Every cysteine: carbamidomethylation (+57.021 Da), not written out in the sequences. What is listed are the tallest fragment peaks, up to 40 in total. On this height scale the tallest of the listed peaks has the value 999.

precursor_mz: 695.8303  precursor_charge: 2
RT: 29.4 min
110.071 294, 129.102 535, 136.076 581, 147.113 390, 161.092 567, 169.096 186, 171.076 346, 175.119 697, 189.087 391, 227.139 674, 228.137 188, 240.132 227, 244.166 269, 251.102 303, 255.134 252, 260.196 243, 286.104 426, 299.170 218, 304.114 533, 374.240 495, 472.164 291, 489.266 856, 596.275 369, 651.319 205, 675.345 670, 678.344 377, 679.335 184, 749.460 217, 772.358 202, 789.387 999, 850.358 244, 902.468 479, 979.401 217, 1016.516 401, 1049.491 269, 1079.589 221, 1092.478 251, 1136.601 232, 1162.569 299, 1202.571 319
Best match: LGQLECLDDAEK
Estimated confidence: 90%
Formula: C57H95N15O23S | Precursor mass error: +1.0 ppm | Share of listed intensity explained: 12% | Bonds covered: 4 of 11 | From protein: Negative regulator of ubiquitin like proteins 1 (NUB1, A0ABI0NXB6) | Organism: Bos taurus | Order not fixed by the main ion series: L1-Q3, C6-E11
Marked peaks: 129.102 = y1-H2O, 147.113 = y1, 299.170 = b3, 850.358 = y7, 979.401 = y8, 1092.478 = y9

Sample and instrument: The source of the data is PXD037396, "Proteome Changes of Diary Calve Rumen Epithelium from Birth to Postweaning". Derived from Bos taurus. Rumen epithelium ground in liquid nitrogen, lysed in urea buffer, reduced, alkylated, acetone precipitated, trypsin digested and C18 desalted. Label-free nanoLC-MS/MS on a C18 column with a Q Exactive HF, data-dependent top-40 HCD. Proteins were subjected to digestion with trypsin. Acquisition: HCD on Q Exactive HF.